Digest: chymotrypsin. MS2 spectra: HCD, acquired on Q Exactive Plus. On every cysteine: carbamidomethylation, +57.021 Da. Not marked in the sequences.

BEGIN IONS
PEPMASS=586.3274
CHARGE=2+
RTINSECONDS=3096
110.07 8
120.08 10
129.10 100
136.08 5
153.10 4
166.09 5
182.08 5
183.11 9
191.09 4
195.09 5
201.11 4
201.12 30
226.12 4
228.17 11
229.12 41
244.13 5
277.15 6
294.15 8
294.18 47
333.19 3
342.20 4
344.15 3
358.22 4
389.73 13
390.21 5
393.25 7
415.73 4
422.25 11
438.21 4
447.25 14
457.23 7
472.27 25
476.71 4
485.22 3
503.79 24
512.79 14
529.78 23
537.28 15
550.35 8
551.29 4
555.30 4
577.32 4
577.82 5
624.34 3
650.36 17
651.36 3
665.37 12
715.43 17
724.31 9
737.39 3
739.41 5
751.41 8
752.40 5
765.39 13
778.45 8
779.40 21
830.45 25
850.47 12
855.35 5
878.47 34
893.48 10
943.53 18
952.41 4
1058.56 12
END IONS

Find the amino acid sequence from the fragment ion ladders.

Precursor (2+) at m/z 586.3274: neutral mass 1170.640 Da.

From the C-terminus, the y series, with water plus one proton (19.018) as its origin:
y1 166.09: +147.07 = F
y2 294.18: +128.09 = K
y3 393.25: +99.07 = V
y? 715.43: +322.18 = an open gap
y? 830.45: +115.02 = D
y? 943.53: +113.08 = L/I
y? 1058.56: +115.03 = D
Step from the last y ion to MH+: 113.09 = L/I

b ions in order from the N-terminus, measured from a proton (1.007):
b2 229.12: +228.11 = a gap, perhaps D + L/I, or E + V, or M + P
b3 342.20: +113.08 = L/I
b4 457.23: +115.03 = D
b? 779.40: +322.17 = an open gap
b? 878.47: +99.07 = V
From the last b ion up to MH+ less water: 275.17 = a gap, perhaps F + K

From these steps alone: LDLD[322.17]VKF. Read L as L or I.

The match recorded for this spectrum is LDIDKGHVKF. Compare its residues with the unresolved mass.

322.17 Da is KGH, whose residues add up to 322.175.
The peptide's calculated mass is 1170.640 Da.

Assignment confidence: 99%
Assignments: 110.07 H immonium, 120.08 F immonium, 166.09 y1, 195.09 GH internal, 201.12 a2, 228.17 VK internal, 229.12 b2, 244.13 DK internal, 277.15 y2-NH3, 294.15 GHV internal, 294.18 y2, 342.20 b3, 344.15 DID internal, 358.22 y6++, 390.21 b7++, 393.25 y3, 415.73 y7++, 422.25 KGHV internal, 438.21 DKGH internal, 457.23 b4, 472.27 y8++, 503.79 b9++, 529.78 y9++, 577.32 precursor-H2O++, 577.82 precursor-H2O++ 13C, 624.34 b6-H2O, 715.43 y6, 751.41 a7, 779.40 b7, 830.45 y7, 850.47 a8, 878.47 b8, 943.53 y8, 1058.56 y9